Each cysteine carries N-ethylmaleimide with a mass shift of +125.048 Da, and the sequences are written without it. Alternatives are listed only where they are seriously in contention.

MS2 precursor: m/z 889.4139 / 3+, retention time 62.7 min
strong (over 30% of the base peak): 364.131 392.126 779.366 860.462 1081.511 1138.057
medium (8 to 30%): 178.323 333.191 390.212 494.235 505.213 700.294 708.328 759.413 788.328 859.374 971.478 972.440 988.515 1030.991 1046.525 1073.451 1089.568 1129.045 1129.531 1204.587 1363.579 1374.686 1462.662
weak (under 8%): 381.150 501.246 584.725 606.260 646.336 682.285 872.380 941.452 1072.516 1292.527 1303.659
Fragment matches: 364.13 (a2), 1081.51 (y19++), 1138.06 (y20++), 392.13 (b2), 860.46 (y7), 1204.59 (y10), 1030.99 (y18++), 759.41 (y6), 1089.57 (y9), 1363.58 (b11), 1129.53 (y20-NH3++), 1462.66 (b12), 390.21 (y3), 505.21 (b3), 333.19 (y2), 1374.69 (y12), 971.48 (y8-NH3), 1129.05 (y20-H2O++), 988.52 (y8), 1072.52 (y19-H2O++), 646.34 (y5), 1292.53 (b10), 682.29 (b11++), 501.25 (y4-NH3), 606.26 (b4), 1303.66 (y11)
Match: CYITSQNHGYAVDTQTLQQGWK (99%)
Modified residues: only the fixed ones
Elemental formula: C117H172N32O38S
Backbone bonds with an ion: 13 of 21
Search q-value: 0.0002
Measured neutral mass: 2665.220 Da
Order not fixed by the main ion series: C1-Y2, S5-Y10, W21-K22

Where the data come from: Species in the dataset: Yarrowia lipolytica and Rhodotorula toruloides. Sample conditions: strain: IFO0880; material: cells; method: label-free data-dependent acquisition, Orbitrap Fusion Lumos. Enzymatic digestion was performed using trypsin. MS/MS fragmentation: HCD.